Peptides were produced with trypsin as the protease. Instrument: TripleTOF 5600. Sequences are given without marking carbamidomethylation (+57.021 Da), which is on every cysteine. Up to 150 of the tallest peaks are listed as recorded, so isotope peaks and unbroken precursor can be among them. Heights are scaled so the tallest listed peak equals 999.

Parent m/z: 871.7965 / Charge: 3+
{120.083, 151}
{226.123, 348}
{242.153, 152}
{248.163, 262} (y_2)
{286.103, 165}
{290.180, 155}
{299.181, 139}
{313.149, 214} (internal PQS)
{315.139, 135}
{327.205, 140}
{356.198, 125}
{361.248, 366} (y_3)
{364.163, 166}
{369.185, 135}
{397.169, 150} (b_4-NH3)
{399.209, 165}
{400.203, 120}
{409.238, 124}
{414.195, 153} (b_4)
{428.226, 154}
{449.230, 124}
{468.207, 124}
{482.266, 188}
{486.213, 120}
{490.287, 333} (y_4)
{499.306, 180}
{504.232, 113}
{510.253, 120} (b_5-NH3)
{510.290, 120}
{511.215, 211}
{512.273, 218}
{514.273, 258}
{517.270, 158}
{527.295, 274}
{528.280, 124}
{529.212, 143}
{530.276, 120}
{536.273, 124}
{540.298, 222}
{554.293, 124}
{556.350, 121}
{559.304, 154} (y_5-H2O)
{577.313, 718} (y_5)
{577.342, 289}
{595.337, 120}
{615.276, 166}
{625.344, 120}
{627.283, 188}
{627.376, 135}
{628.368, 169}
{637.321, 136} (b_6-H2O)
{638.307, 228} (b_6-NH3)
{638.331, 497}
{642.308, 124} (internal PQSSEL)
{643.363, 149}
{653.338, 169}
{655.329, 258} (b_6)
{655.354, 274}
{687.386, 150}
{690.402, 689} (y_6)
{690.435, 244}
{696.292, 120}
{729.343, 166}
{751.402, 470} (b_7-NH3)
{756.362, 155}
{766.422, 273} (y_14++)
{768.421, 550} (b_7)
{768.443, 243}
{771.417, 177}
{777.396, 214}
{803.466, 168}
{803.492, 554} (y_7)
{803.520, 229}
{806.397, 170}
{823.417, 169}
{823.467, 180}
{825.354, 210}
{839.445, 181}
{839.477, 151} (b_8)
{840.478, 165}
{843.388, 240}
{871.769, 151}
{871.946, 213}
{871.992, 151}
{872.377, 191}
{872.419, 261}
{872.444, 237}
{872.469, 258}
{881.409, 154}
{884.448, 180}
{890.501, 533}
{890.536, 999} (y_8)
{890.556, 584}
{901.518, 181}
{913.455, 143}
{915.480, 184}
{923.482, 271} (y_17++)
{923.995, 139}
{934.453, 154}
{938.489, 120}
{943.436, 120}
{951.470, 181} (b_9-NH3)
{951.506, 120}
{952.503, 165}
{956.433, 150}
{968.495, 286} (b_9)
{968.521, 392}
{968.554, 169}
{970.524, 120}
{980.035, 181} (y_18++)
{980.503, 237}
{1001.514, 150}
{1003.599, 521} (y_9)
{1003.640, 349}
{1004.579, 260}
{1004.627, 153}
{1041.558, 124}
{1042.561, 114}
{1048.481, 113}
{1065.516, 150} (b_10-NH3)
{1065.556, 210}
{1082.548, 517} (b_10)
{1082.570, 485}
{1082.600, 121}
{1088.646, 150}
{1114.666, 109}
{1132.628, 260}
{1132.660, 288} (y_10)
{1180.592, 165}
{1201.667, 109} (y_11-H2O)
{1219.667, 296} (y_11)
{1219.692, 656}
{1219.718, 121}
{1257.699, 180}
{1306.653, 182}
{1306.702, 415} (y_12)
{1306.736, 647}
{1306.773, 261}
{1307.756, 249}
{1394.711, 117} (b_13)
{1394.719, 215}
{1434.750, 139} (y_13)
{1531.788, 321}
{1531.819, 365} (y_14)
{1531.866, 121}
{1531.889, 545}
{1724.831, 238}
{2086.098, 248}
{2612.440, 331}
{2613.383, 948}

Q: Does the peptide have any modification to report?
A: Negative.

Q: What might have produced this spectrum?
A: ALDNLQLAENPQSSELSLISELTK
Posterior probability: 99%
Other candidates: none

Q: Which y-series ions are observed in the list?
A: y2, y3, y4, y5, y6, y7, y8, y9, y10, y11, y12, y13, y14, y17 and y18.

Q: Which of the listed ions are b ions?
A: b4, b6, b7, b8, b9, b10 and b13.